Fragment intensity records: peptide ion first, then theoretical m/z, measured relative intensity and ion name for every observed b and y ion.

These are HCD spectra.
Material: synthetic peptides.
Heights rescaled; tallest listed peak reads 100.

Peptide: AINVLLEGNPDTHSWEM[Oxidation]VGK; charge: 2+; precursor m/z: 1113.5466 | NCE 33
mz:147.113 ab:5 y1, mz:185.128 ab:21 b2, mz:204.134 ab:11 y2,
mz:299.171 ab:100 b3, mz:303.203 ab:9 y3, mz:398.240 ab:81 b4,
mz:450.238 ab:9 y4, mz:511.324 ab:25 b5, mz:624.408 ab:6 b6,
mz:765.360 ab:9 y6, mz:852.392 ab:16 y7, mz:989.451 ab:7 y8,
mz:1090.499 ab:11 y9, mz:1302.578 ab:24 y11, mz:1473.643 ab:12 y13,
mz:1715.769 ab:7 y15

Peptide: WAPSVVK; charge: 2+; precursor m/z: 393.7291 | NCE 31
mz:147.113 ab:27 y1, mz:246.181 ab:14 y2, mz:258.124 ab:22 b2,
mz:265.171 ab:19 y5^2+, mz:345.250 ab:5 y3, mz:432.282 ab:10 y4,
mz:442.208 ab:1 b4, mz:529.334 ab:100 y5, mz:600.372 ab:44 y6,
mz:640.345 ab:2 b6

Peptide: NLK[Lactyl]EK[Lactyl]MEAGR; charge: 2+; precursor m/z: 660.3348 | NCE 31
mz:175.119 ab:19 y1, mz:228.134 ab:29 b2, mz:232.140 ab:20 y2,
mz:303.178 ab:34 y3, mz:379.208 ab:1 b5^2+, mz:382.192 ab:2 y6^2+,
mz:428.250 ab:52 b3, mz:432.220 ab:29 y4, mz:446.713 ab:1 y7^2+,
mz:546.771 ab:39 y8^2+, mz:557.293 ab:6 b4, mz:563.261 ab:44 y5,
mz:603.313 ab:6 y9^2+, mz:757.409 ab:2 b5, mz:763.377 ab:52 y6,
mz:892.419 ab:100 y7, mz:1017.492 ab:1 b7, mz:1088.529 ab:1 b8,
mz:1092.535 ab:76 y8, mz:1205.620 ab:1 y9

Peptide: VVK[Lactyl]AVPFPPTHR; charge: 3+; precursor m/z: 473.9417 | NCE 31
mz:175.119 ab:95 y1, mz:199.144 ab:10 b2, mz:255.643 ab:21 y4^2+,
mz:304.169 ab:100 y5^2+, mz:333.713 ab:4 b6^2+, mz:399.260 ab:32 b3,
mz:407.247 ab:4 b7^2+, mz:413.226 ab:16 y3, mz:470.297 ab:49 b4,
mz:475.764 ab:1 y8^2+, mz:504.300 ab:1 b9^2+, mz:510.278 ab:88 y4,
mz:511.283 ab:21 y9^2+, mz:569.366 ab:61 b5, mz:607.331 ab:87 y5,
mz:611.341 ab:1 y10^2+, mz:623.353 ab:2 b11^2+, mz:666.419 ab:14 b6,
mz:813.487 ab:8 b7, mz:851.452 ab:25 y7, mz:950.521 ab:9 y8

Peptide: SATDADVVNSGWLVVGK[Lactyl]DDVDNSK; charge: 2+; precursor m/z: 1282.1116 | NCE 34
mz:147.113 ab:14 y1, mz:348.188 ab:19 y3, mz:375.151 ab:14 b4,
mz:446.188 ab:11 b5, mz:463.215 ab:21 y4, mz:561.215 ab:34 b6,
mz:562.283 ab:19 y5, mz:660.284 ab:33 b7, mz:677.310 ab:20 y6,
mz:792.337 ab:26 y7, mz:1049.475 ab:100 y9, mz:1148.543 ab:43 y10,
mz:1247.611 ab:24 y11

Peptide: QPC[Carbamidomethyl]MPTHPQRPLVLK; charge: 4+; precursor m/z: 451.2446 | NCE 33
mz:147.113 ab:52 y1, mz:226.119 ab:6 b2, mz:260.197 ab:24 y2,
mz:317.543 ab:10 y8^3+, mz:359.265 ab:6 y3, mz:363.229 ab:8 y9^3+,
mz:427.285 ab:2 y7^2+, mz:429.263 ab:35 y11^3+, mz:472.943 ab:2 y12^3+,
mz:475.811 ab:100 y8^2+, mz:526.287 ab:2 y13^3+, mz:544.340 ab:44 y9^2+,
mz:552.622 ab:5 b14^3+, mz:569.402 ab:8 y5, mz:594.864 ab:16 y10^2+,
mz:643.391 ab:54 y11^2+, mz:708.911 ab:3 y12^2+, mz:725.503 ab:2 y6,
mz:853.562 ab:9 y7, mz:950.615 ab:90 y8, mz:1087.673 ab:3 y9

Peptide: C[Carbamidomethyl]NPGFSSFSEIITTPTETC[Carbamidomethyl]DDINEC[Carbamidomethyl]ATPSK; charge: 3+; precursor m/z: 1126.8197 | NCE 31
mz:147.113 ab:14 y1, mz:234.145 ab:16 y2, mz:275.081 ab:23 b2,
mz:331.198 ab:100 y3, mz:372.134 ab:3 b3, mz:429.155 ab:5 b4,
mz:432.245 ab:22 y4, mz:503.282 ab:11 y5, mz:576.224 ab:17 b5,
mz:663.255 ab:1 b6, mz:663.313 ab:9 y6, mz:750.288 ab:2 b7,
mz:792.356 ab:9 y7, mz:897.356 ab:8 b8, mz:906.399 ab:17 y8,
mz:919.383 ab:61 y16^2+, mz:969.906 ab:11 y17^2+, mz:1019.483 ab:9 y9,
mz:1020.430 ab:4 y18^2+, mz:1113.431 ab:11 b10, mz:1133.514 ab:12 y20^2+,
mz:1134.510 ab:2 y10, mz:1226.515 ab:12 b11, mz:1339.599 ab:10 b12,
mz:1358.602 ab:2 y24^2+, mz:1409.567 ab:10 y12, mz:1440.646 ab:1 b13,
mz:1510.615 ab:6 y13, mz:1541.694 ab:2 b14, mz:1638.747 ab:1 b15,
mz:1740.705 ab:1 y15, mz:1837.758 ab:18 y16, mz:1938.806 ab:2 y17

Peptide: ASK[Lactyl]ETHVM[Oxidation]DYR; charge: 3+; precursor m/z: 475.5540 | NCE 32
mz:159.076 ab:34 b2, mz:175.119 ab:33 y1, mz:338.182 ab:100 y2,
mz:350.160 ab:4 y5^2+, mz:359.193 ab:2 b3, mz:363.674 ab:1 b6^2+,
mz:413.209 ab:3 b7^2+, mz:418.690 ab:10 y6^2+, mz:453.209 ab:5 y3,
mz:469.213 ab:11 y7^2+, mz:533.735 ab:16 y8^2+, mz:600.245 ab:17 y4,
mz:633.793 ab:14 y9^2+, mz:677.309 ab:25 y10^2+, mz:699.313 ab:10 y5,
mz:726.342 ab:4 b6, mz:836.372 ab:19 y6, mz:937.420 ab:4 y7,
mz:1066.462 ab:6 y8

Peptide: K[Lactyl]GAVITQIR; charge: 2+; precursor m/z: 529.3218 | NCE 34
mz:175.119 ab:69 y1, mz:258.145 ab:24 b2, mz:288.203 ab:23 y2,
mz:329.182 ab:58 b3, mz:416.262 ab:6 y3, mz:428.250 ab:7 b4,
mz:517.309 ab:24 y4, mz:630.393 ab:42 y5, mz:729.462 ab:100 y6,
mz:800.499 ab:29 y7, mz:857.520 ab:56 y8